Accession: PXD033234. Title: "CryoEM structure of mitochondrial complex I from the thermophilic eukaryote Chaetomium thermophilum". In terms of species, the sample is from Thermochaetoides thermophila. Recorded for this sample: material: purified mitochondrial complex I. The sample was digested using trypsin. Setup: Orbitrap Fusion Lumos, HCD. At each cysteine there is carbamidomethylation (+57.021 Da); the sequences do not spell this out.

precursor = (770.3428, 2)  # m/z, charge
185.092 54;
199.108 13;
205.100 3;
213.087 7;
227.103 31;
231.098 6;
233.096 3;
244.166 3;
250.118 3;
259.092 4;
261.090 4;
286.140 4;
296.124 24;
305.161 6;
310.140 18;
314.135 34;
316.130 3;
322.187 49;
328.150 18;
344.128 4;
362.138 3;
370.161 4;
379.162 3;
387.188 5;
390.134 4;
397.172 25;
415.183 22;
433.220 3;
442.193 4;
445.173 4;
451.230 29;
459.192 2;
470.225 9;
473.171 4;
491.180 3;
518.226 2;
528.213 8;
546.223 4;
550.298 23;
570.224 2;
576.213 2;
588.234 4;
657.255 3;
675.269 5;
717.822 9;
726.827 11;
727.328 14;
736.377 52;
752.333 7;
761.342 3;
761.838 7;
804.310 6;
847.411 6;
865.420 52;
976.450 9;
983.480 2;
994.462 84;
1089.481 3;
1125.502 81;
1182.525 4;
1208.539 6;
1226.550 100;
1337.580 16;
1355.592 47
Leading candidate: SPETMEEWVEFR [confident]
Mods: none
Chemical formula: C68H98N16O23S
Calculated mass: 1538.6711 Da
Error: -0.1 ppm
Intensity explained: 95%
Backbone bonds with an ion: 10 of 11
Protein match: Uncharacterized protein (CTHT_0070440, G0SHL3)
Residues the ladder does not order: F11-R12
Ion assignments:
185.092 54 <b2>;
199.108 13 <PE-28 internal>;
205.100 3 <TM-28 internal>;
213.087 7 <ET-18 internal>;
227.103 31 <PE internal>;
231.098 6 <ET internal>;
233.096 3 <TM internal>;
244.166 3 <?>;
250.118 3 <?>;
259.092 4 <EE internal>;
261.090 4 <ME internal>;
286.140 4 <a3>;
296.124 24 <b3-18>;
305.161 6 <y2-17>;
310.140 18 <PET-18 internal>;
314.135 34 <b3>;
316.130 3 <EW internal>;
322.187 49 <y2>;
328.150 18 <PET internal>;
344.128 4 <ETM-18 internal>;
362.138 3 <ETM internal>;
370.161 4 <?>;
379.162 3 <?>;
387.188 5 <a4>;
390.134 4 <MEE internal>;
397.172 25 <b4-18>;
415.183 22 <b4>;
433.220 3 <y3-18>;
442.193 4 <?>;
445.173 4 <EEW internal>;
451.230 29 <y3>;
459.192 2 <PETM internal>;
470.225 9 <?>;
473.171 4 <?>;
491.180 3 <ETME internal>;
518.226 2 <a5>;
528.213 8 <b5-18>;
546.223 4 <b5>;
550.298 23 <y4>;
570.224 2 <?>;
576.213 2 <MEEW internal>;
588.234 4 <PETME internal>;
657.255 3 <b6-18>;
675.269 5 <b6>;
717.822 9 <y11-18^2>;
726.827 11 <y11^2>;
727.328 14 <y11^2 isotope>;
736.377 52 <y5>;
752.333 7 <?>;
761.342 3 <parent-18^2>;
761.838 7 <?>;
804.310 6 <b7>;
847.411 6 <y6-18>;
865.420 52 <y6>;
976.450 9 <y7-18>;
983.480 2 <?>;
994.462 84 <y7>;
1089.481 3 <?>;
1125.502 81 <y8>;
1182.525 4 <?>;
1208.539 6 <y9-18>;
1226.550 100 <y9>;
1337.580 16 <y10-18>;
1355.592 47 <y10>